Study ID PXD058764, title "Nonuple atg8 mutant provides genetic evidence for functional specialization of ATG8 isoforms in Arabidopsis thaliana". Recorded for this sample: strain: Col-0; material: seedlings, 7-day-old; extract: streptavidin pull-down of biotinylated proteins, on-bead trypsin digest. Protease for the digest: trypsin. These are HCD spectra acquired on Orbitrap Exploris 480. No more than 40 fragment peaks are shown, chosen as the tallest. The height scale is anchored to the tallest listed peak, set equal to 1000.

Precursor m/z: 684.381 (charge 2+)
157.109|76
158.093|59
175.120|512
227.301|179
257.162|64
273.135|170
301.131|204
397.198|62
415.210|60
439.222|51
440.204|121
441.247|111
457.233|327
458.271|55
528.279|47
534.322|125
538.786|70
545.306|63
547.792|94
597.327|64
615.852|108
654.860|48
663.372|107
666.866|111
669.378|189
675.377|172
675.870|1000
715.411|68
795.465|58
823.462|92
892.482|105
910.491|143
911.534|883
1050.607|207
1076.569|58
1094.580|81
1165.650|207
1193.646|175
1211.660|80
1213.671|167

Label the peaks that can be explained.
175.120  y1+
458.271  y4+
545.306  y5+
715.411  y7+
911.534  y9+
534.322  y10++
615.852  y11++
301.131  b2+
457.233  b3+
823.462  b7+
910.491  b8+
1094.580  b10+
547.792  b10++
1193.646  b11+
597.327  b11++
157.109  y1-H2O+
158.093  y1-NH3+
257.162  y2-NH3+
441.247  y4-NH3+
528.279  y5-NH3+
1050.607  y10-NH3+
1213.671  y11-NH3+
439.222  b3-H2O+
440.204  b3-NH3+
892.482  b8-H2O+
1076.569  b10-H2O+
538.786  b10-H2O++
273.135  a2+
795.465  a7+
1165.650  a11+
675.377  precursor-H2O++
675.870  precursor-NH3++

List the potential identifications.
HYRPVAVSPSVR
Match confidence: very high

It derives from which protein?
Methylcrotonoyl-CoA carboxylase subunit alpha, mitochondrial (MCCA, Q42523), residues 394 to 405 (other genes whose proteins hold it: 2).

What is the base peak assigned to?
m/z 675.870 represents precursor-NH3++, namely the whole peptide after loss of ammonia.

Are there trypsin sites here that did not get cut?
None were missed.

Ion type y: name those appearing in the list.
y1, y4, y5, y7, y9, y10 and y11.